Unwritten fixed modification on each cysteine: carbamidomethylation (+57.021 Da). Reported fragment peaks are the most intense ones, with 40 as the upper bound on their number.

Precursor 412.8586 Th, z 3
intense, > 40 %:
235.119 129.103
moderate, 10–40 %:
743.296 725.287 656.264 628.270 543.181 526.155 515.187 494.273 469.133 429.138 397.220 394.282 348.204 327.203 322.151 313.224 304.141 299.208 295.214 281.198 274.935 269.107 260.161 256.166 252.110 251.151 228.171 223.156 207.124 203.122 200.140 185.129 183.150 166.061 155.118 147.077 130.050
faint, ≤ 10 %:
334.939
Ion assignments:
147.077 y1
260.161 y2
397.220 y3
494.273 y4
429.138 b3
543.181 b5
656.264 b6
743.296 b7
130.050 y1-NH3
725.287 b7-H2O
515.187 a5
628.270 a6
252.110 internal HGG
304.141 internal SPH-H2O
322.151 internal SPH
348.204 internal PHL
Proposed peptide: CMHGGLSPHLQ (0.99)
Molecular formula: C51H81N17O15S2
Error: +0.0 ppm
Cleavages seen: 7 of 10
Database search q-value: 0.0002
Peptide ends: one end was not made by the enzyme

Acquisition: Sample source (organism): Caenorhabditis elegans. Sample conditions: strain: syp-4::ha(ie29); gfp::cosa-1(meIs8); genotype: HA-tagged SYP-4, GFP-tagged COSA-1; material: meiotic nuclei from germline; time: young adult (48 hours after L1); medium: peptone-enriched nematode growth medium with E. coli OP50; treatment: bait: anti-HA antibody (SYP-4::HA); extract: anti-HA immunoprecipitation, in-gel digestion. The sample was digested using chymotrypsin.